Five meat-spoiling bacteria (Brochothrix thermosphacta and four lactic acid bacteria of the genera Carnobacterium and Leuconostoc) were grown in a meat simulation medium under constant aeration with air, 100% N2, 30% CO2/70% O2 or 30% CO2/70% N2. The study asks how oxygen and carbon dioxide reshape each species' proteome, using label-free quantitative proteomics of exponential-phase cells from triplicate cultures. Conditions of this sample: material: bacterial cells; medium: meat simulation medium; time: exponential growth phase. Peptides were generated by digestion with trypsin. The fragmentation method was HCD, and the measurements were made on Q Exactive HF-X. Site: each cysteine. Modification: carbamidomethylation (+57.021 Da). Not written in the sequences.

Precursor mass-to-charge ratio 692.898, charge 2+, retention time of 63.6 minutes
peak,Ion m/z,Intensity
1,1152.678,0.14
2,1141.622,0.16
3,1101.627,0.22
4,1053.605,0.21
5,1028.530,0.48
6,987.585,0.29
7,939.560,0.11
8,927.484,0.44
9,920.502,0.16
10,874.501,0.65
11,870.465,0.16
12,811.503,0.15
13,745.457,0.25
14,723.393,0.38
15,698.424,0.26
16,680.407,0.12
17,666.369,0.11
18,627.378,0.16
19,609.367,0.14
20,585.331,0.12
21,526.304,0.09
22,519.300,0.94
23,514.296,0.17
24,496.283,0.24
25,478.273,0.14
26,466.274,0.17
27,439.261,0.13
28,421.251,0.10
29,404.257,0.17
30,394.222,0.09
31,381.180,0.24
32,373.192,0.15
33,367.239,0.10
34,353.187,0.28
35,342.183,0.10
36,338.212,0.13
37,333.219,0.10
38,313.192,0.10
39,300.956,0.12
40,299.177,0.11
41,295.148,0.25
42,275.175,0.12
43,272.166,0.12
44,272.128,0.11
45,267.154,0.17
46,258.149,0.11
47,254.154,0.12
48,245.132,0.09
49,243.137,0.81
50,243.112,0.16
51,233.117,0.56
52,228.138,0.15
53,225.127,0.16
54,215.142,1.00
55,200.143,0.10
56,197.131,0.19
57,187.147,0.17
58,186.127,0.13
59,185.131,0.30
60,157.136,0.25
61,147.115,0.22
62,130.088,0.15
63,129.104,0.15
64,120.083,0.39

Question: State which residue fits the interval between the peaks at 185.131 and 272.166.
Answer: Observed difference: 87.035. Matching residue: serine (S). Residue mass: 87.032.

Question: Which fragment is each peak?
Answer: 157.136 a2 | 185.131 b2 | 233.117 y2 | 254.154 b3-H2O | 272.166 b3 | 313.192 internal AIQ | 342.183 internal QNV | 367.239 b4-H2O | 496.283 b5-H2O | 514.296 b5 | 609.367 b6-H2O | 627.378 b6 | 680.407 b7-H2O | 698.424 b7 | 811.503 b8 | 939.560 b9 | 1053.605 b10 | 1152.678 b11

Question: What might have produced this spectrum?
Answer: LASLELAIQNVVD (high)
Probable co-eluting peptide: ELLTGFGFPFQK, charge 2, m/z 692.38; its peaks: 147.115 y1 | 243.137 b2 | 275.175 y2 | 519.300 y4 | 666.369 y5 | 723.393 y6 | 870.465 y7 | 927.484 y8 | 1028.530 y9 | 1141.622 y10